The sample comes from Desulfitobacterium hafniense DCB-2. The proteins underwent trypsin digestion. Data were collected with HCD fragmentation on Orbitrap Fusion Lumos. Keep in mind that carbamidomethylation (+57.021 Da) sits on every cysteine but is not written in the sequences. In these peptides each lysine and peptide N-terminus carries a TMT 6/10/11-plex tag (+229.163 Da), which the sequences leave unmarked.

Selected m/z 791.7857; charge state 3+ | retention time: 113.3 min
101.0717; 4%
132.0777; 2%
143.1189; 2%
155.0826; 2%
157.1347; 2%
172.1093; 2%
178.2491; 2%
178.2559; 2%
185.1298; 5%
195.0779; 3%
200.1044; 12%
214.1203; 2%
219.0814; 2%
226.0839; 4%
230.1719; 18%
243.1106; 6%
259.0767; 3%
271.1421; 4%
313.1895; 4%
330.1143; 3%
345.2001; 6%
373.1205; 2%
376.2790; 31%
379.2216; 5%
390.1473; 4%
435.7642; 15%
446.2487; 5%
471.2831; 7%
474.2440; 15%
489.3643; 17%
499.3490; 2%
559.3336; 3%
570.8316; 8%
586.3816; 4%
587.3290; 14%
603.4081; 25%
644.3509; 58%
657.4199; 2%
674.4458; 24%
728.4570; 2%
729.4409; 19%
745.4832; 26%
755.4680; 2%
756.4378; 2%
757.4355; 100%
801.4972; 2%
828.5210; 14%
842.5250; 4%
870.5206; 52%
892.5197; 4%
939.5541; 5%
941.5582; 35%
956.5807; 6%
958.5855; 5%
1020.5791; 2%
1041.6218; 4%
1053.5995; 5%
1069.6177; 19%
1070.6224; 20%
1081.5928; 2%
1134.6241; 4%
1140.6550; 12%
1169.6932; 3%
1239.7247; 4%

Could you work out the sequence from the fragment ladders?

The uncharged mass of the precursor at m/z 791.7857 (3+) is 2372.335 Da.

From a start of water plus a proton (19.018), the y ions read from the C-terminal end:
y1 376.2790: +357.2612 = K(+229.16)
y2 489.3643: +113.0853 = L/I
y3 603.4081: +114.0438 = N
y4 674.4458: +71.0377 = A
y5 745.4832: +71.0374 = A
y6 892.5197: +147.0365 = M(+15.99)
y7 1020.5791: +128.0594 = Q
y8 1134.6241: +114.0450 = N
What remains between the final y ion and the whole peptide (MH+)? 1238.72 = a gap that this step does not resolve

b ladder, starting at 1.007 for a proton, read from the N-terminus:
b1 345.2001: +344.1928 = D with the terminal +229.16
b2 474.2440: +129.0439 = E
b3 587.3290: +113.0850 = L/I
b4 644.3509: +57.0219 = G
b5 757.4355: +113.0846 = L/I
b6 870.5206: +113.0851 = L/I
b7 941.5582: +71.0376 = A
b8 1069.6177: +128.0595 = Q
b9 1140.6550: +71.0373 = A
b10 1239.7247: +99.0697 = V

Match = DEIGILAQAVNQM(+15.99)AANLK, mass (calc.) = 2372.314 Da. These steps cannot tell L from I.

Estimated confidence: 99%
Explained peaks:
Imm-Q 101.0717
LA-CO internal 157.1347
AQ-CO internal 172.1093
LA internal 185.1298
AQ internal 200.1044
VN internal 214.1203
M(+15.99)A internal 219.0814
cleaved tag 230.1719
NQ internal 243.1106
AQA internal 271.1421
LAQ internal 313.1895
b1 345.2001
y1 376.2790
NQM(+15.99) internal 390.1473
a2 446.2487
b2 474.2440
y2 489.3643
a3 559.3336
y3-NH3 586.3816
b3 587.3290
y3 603.4081
b4 644.3509
y4-NH3 657.4199
y4 674.4458
y5-NH3 728.4570
a5 729.4409
y5 745.4832
b5 757.4355
y6-CH4SO 828.5210
a6 842.5250
b6 870.5206
y6 892.5197
b7 941.5582
y7-CH4SO 956.5807
y7 1020.5791
a8 1041.6218
b8 1069.6177
y8-CH4SO 1070.6224
y8 1134.6241
b9 1140.6550
y9-CH4SO 1169.6932
b10 1239.7247